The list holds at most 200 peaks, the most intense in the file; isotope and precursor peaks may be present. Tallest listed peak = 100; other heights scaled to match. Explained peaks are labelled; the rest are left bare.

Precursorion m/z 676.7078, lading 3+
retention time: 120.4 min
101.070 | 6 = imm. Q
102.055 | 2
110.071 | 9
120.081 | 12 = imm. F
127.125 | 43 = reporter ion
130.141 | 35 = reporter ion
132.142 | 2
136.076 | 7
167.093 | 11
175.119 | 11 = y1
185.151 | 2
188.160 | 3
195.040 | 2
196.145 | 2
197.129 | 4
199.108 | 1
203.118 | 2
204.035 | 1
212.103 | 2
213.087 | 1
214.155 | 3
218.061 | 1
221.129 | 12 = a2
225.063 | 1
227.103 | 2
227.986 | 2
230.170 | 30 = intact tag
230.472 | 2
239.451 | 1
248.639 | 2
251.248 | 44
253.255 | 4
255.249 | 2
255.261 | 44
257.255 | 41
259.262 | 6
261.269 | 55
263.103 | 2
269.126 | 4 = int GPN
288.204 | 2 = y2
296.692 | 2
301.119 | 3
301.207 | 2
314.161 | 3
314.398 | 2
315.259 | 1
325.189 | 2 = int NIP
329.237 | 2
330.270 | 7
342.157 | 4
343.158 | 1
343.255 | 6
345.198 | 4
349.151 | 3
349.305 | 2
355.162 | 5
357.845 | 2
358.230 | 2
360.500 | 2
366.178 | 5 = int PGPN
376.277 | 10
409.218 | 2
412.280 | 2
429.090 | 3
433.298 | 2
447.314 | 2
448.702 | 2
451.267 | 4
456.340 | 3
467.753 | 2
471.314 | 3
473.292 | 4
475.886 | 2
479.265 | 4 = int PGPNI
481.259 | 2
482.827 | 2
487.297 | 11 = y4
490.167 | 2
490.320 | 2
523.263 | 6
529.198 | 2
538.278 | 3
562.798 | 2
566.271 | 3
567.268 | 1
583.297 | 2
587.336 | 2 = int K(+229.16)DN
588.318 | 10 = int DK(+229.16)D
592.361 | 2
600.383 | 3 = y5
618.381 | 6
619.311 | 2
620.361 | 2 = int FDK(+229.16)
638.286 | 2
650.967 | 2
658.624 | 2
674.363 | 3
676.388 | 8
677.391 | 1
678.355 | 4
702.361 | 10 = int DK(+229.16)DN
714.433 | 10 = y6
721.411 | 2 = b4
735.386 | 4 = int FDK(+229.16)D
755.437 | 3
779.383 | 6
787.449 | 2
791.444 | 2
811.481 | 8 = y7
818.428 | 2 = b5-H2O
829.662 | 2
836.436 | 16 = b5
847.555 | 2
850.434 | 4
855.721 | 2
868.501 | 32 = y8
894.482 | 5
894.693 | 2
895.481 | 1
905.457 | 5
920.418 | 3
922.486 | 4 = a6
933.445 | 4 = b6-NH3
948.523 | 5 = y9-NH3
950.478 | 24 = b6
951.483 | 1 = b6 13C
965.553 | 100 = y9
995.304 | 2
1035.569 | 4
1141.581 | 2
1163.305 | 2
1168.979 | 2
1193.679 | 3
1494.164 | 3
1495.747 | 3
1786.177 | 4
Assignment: TFDK(+229.16)DNIPGPNIAQIR
Reliability: secure, 99%
Mods: a TMT 6/10/11-plex tag on K4
Molecular formula: C87[13C]4H147N24[15N]O27
Calculated monoisotopic mass: 2027.1003 Da
Matched intensity: 46%
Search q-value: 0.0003
Species: Mytilus galloprovincialis
Observed mass: 2027.102 Da
Order taken from the database: T1-K4, A13-Q14

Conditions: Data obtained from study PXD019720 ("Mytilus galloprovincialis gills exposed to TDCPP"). Organism of origin: Mytilus galloprovincialis. Recorded for this sample: run type: fraction series; material: gills; mixed conditions: control, solvent control (acetone) and TDCPP 10 µg/L at 7 and 28 days; extract: high pH reversed-phase peptide fraction; fraction: fraction 4. Proteins were digested with trypsin. These spectra were measured on LTQ Orbitrap Elite.